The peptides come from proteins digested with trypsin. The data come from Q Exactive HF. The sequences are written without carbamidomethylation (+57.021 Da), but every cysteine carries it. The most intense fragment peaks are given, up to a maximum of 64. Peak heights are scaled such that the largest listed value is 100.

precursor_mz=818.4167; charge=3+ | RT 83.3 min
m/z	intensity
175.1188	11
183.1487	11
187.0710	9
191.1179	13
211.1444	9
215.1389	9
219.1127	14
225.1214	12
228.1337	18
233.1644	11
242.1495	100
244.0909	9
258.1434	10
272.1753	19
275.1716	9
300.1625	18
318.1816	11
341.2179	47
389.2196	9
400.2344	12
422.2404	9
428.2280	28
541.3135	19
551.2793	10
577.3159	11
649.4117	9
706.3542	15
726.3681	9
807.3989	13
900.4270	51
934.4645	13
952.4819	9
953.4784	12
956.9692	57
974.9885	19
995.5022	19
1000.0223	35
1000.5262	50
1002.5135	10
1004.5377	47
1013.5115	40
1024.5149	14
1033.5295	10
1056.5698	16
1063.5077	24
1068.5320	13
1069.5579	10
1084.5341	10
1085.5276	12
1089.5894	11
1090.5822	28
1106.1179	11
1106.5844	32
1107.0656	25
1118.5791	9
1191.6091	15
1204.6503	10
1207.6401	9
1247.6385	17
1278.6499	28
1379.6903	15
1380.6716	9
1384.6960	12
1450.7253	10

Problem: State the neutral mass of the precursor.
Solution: 2452.228 Da, where the mass equals 3 times (m/z − 1.00728).

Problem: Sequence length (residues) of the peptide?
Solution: The peptide has 22 residues.

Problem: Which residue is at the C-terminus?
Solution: R (arginine).

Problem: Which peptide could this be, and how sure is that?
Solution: GALWILGEYATSKEDIETVMAR - 0.99

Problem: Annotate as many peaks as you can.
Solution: 242.1495 (b3) | 956.9692 (y17²⁺) | 900.4270 (y16²⁺) | 1013.5115 (y18²⁺) | 428.2280 (b4) | 1063.5077 (y9) | 541.3135 (b5) | 1191.6091 (y10) | 706.3542 (y6) | 1379.6903 (y12) | 934.4645 (y8) | 807.3989 (y14²⁺) | 400.2344 (a4) | 175.1188 (y1) | 577.3159 (y5) | 1450.7253 (y13)